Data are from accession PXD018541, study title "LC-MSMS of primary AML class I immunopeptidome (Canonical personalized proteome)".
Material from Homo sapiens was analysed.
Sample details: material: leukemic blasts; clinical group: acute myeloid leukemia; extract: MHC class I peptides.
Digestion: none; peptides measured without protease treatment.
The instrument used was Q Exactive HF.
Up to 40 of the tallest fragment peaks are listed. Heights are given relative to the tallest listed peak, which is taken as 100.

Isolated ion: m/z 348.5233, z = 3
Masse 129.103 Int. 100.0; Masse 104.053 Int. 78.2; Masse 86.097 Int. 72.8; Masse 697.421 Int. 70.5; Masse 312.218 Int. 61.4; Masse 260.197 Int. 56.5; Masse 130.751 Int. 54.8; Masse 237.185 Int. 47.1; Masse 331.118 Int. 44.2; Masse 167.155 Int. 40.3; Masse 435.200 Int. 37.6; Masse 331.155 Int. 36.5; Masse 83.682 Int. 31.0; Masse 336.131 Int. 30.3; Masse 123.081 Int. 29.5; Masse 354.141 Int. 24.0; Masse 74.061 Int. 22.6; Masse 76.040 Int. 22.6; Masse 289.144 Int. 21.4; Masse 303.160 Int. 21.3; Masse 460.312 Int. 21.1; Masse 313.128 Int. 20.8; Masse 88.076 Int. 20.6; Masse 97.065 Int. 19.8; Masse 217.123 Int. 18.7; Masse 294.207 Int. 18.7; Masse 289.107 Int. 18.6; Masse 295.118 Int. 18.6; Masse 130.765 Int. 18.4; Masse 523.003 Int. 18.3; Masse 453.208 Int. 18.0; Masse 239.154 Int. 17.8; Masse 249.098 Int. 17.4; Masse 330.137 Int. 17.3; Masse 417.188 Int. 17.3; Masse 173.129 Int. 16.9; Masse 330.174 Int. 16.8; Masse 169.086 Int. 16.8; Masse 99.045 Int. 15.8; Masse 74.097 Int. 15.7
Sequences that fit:
1. EHSVMTVKL - 0.99
Modifications: none | Monoisotopic mass: 1042.5481 Da | Error: -0.0 ppm | Backbone bonds with an ion: 4 of 8 | Taxon: Homo sapiens | Measured neutral mass: 1042.548 Da | Order not fixed by the main ion series: E1-S3, T6-V7, K8-L9
Interpreted peaks:
74.061,imm T
86.097,imm L/I
104.053,imm M
249.098,b2-H2O
260.197,y2
336.131,b3-H2O
354.141,b3
435.200,b4-H2O
453.208,b4
460.312,y4